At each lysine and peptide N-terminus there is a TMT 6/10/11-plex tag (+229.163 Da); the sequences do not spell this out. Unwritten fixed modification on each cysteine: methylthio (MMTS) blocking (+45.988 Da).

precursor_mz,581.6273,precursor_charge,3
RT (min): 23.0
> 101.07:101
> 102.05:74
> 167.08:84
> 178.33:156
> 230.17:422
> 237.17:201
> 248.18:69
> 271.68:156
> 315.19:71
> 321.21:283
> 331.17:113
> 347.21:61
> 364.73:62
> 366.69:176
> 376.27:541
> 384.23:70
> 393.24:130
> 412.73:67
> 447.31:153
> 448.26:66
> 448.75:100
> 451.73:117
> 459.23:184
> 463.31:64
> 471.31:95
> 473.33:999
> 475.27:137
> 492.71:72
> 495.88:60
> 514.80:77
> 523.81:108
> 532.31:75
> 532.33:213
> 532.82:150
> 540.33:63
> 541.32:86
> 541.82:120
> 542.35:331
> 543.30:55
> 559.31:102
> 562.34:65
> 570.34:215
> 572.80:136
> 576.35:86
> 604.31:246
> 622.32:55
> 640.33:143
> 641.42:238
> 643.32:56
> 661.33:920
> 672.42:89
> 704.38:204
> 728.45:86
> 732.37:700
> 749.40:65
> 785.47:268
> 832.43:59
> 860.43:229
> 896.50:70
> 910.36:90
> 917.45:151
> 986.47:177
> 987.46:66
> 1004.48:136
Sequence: ASSEGAQGSVS[+79.9663]PK
Match confidence: 99%
Alternatives: none
Modified residues: phosphorylation on S11; Explained intensity: 66%; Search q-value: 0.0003; Source protein: LIM domain-binding protein 3 (Ldb3, Q9JKS4); Neutral mass: 1741.860 Da
Matched peaks:
376.27  y1
473.33  y2
237.17  y2++
640.33  y3
475.27  b3
604.31  b4
661.33  b5
732.37  b6
860.43  b7
917.45  b8
1004.48  b9
542.35  y3-H3PO4
622.32  y3-H2O
271.68  y3-H3PO4++
641.42  y4-H3PO4
321.21  y4-H3PO4++
728.45  y5-H3PO4
364.73  y5-H3PO4++
785.47  y6-H3PO4
393.24  y6-H3PO4++
643.32  b5-H2O
986.47  b9-H2O
987.46  b9-NH3
704.38  a6
832.43  a7
101.07  imm(Q)
102.05  imm(E)
230.17  tag ion

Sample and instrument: The sample material stems from Mus musculus. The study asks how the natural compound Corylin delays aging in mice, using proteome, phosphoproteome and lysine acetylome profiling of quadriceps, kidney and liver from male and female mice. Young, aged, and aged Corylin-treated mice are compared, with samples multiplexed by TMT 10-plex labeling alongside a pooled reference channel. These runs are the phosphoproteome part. Conditions of this sample: strain: C57BL/6J; material: quadriceps muscle; extract: TiO2 phosphopeptide enrichment (acetyl-lysine flow-through); sex: female; mixed groups: young, aged, aged + Corylin, pooled reference. The digesting enzyme was trypsin. Spectra were acquired on Orbitrap Fusion Lumos.